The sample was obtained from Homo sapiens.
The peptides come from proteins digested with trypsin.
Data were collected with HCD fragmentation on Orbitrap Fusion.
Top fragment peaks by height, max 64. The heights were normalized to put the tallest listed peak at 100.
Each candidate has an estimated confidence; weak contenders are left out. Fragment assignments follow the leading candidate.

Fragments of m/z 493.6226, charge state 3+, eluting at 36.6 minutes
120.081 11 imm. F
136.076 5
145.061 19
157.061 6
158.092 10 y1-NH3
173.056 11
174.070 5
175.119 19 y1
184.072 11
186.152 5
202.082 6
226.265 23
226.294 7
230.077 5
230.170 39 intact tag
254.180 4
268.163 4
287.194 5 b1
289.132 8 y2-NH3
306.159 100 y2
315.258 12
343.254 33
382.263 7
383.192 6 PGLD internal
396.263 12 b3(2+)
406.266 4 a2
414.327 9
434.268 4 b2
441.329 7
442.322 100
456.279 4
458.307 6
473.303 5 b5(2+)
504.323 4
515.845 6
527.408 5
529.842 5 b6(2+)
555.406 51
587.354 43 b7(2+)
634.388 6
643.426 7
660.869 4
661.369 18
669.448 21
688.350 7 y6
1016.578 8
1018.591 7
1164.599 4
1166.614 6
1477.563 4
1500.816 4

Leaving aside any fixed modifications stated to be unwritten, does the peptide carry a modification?
Yes. Present: a TMT 6/10/11-plex tag on the N-terminus and a TMT 6/10/11-plex tag on K3.

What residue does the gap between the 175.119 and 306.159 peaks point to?
Delta = 131.040; match: methionine (M) (residue mass 131.040).

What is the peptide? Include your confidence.
* (tmt)-GFK(tmt)PGLDMR (confidence 0.99)

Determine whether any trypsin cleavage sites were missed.
None present.

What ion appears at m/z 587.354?
It is b7(2+) at m/z 587.354: the first 7 residues (GFKPGLD), charge 2+.

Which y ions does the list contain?
y1, y2 and y6.